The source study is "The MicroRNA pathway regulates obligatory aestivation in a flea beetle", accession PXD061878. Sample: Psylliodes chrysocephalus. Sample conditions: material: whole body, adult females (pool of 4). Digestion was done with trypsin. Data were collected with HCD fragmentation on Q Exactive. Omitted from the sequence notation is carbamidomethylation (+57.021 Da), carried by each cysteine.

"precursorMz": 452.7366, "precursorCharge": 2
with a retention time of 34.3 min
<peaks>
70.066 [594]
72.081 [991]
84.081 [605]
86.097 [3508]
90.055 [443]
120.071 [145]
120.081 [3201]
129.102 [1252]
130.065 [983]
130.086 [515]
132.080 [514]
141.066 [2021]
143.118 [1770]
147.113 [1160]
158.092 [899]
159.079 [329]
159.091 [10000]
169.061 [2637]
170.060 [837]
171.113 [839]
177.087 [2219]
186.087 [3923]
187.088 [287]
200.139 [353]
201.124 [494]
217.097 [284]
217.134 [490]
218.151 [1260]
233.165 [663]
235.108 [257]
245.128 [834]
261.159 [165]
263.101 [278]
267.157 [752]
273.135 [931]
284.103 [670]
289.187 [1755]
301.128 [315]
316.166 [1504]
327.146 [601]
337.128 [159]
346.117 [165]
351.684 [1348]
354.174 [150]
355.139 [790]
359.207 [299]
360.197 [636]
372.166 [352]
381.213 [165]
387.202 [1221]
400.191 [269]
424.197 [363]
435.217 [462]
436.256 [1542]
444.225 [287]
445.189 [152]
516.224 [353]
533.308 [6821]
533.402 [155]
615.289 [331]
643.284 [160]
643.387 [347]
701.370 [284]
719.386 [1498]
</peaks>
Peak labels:
70.066  Imm-P
84.081  Imm-K-NH3
120.081  Imm-F
129.102  y1-H2O
130.086  y1-NH3
147.113  y1
158.092  a2
159.091  Imm-W
169.061  b2-NH3
186.087  b2
187.088  b2 iso1
200.139  y2-H2O
201.124  y2-NH3
217.134  internal PF-CO
218.151  y2
245.128  internal PF
267.157  y5^2
273.135  internal NW-CO
289.187  y3
301.128  internal NW
316.166  internal PFA
351.684  y6-NH3^2
355.139  b3-NH3
360.197  y6^2
372.166  b3
387.202  internal PFAA
436.256  y4
444.225  prec-NH3^2
533.308  y5
719.386  y6
First choice: ANWPFAAK
ID confidence: 0.99
Runners-up: none
Precursor mass error: -1.8 ppm
Matched intensity: 69%
Backbone bonds with an ion: 6 of 7
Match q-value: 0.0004
Source protein: NADH dehydrogenase [ubiquinone] 1 beta subcomplex subunit 7 (PSYICH_LOCUS15451, A0A9P0DB35)
Taxon: Psylliodes chrysocephalus
Precursor neutral mass: 903.459 Da
Order taken from the database: A1-N2